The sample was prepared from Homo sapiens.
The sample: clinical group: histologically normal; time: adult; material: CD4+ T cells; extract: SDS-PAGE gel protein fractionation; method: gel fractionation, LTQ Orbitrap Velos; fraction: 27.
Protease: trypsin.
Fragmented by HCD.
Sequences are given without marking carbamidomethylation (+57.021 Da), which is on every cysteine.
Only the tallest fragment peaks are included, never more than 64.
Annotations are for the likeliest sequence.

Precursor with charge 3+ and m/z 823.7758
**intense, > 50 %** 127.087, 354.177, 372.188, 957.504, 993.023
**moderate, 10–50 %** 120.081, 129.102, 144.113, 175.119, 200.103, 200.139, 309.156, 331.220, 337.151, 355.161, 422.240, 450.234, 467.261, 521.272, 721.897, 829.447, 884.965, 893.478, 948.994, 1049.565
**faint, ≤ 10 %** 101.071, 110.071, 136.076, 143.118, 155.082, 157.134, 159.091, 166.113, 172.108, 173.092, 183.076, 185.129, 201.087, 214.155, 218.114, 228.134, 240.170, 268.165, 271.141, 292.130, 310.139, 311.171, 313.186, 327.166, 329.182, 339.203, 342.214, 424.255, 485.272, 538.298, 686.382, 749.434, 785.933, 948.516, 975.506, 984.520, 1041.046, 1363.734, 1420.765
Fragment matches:
  175.119 y1
  331.220 y2
  166.113 y2++
  686.382 y11++
  721.897 y12++
  785.933 y13++
  829.447 y14++
  893.478 y15++
  957.504 y16++
  993.023 y17++
  1049.565 y18++
  201.087 b2
  372.188 b3
  485.272 b4
  450.234 b8++
  884.965 y15-NH3++
  948.994 y16-NH3++
  1041.046 y18-NH3++
  183.076 b2-H2O
  354.177 b3-H2O
  355.161 b3-NH3
  467.261 b4-H2O
  538.298 b5-H2O
  173.092 a2
  157.134 internal LA-CO
  172.108 internal AQ-CO
  185.129 internal LA
  200.103 internal AQ
  313.186 internal LAQ
  101.071 imm Q
Candidates: {"EAK[Carbamyl]LAQQSQALQELISELDRR": "65%", "[Carbamyl]-EAKLAQQSQALQELISELDRR": "35%"}
Species: Homo sapiens